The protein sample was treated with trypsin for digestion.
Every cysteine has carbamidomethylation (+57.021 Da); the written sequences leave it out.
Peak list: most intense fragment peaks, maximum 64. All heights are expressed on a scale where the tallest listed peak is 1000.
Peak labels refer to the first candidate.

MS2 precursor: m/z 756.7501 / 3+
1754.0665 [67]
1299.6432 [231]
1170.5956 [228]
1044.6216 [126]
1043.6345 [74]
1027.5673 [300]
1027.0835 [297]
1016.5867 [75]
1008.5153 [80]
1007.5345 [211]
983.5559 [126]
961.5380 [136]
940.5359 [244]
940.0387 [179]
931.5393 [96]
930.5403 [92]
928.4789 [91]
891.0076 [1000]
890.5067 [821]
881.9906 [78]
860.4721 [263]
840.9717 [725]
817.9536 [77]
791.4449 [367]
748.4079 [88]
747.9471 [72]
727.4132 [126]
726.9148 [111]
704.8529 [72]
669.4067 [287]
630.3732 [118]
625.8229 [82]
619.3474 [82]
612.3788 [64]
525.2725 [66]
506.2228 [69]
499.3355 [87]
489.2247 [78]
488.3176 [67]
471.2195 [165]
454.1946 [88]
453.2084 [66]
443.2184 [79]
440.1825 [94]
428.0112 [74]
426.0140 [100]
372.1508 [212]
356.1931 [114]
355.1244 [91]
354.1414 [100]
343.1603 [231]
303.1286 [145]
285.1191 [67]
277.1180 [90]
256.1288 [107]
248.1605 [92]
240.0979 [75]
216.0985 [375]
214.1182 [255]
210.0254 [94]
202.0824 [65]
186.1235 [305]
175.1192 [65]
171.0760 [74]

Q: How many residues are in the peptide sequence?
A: Length: 21 residues.

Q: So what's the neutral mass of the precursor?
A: Neutral mass: 2267.228 Da; formula: (m/z − 1.00728) × 3.

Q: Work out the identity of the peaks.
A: 488.3176 [y4] | 612.3788 [y11++] | 669.4067 [y12++] | 726.9148 [y13++] | 791.4449 [y14++] | 840.9717 [y15++] | 890.5067 [y16++] | 940.0387 [y17++] | 983.5559 [y18++] | 1027.0835 [y19++] | 216.0985 [b2] | 303.1286 [b3] | 489.2247 [b5] | 881.9906 [y16-NH3++] | 931.5393 [y17-NH3++] | 285.1191 [b3-H2O] | 372.1508 [b4-H2O] | 471.2195 [b5-H2O] | 356.1931 [internal-QIN] | 727.4132 [y13++ iso1] | 891.0076 [y16++ iso1] | 940.5359 [y17++ iso1]

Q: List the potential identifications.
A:
#1 TNSSVVVEDNPAIRGQINKVK, 99%

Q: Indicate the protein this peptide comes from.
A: Large ribosomal subunit protein uL30 (rpmD, P0A0F9), residues 31 to 51.

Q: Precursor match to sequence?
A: That is an error of +2.3 ppm, since the calculated m/z is 756.7484.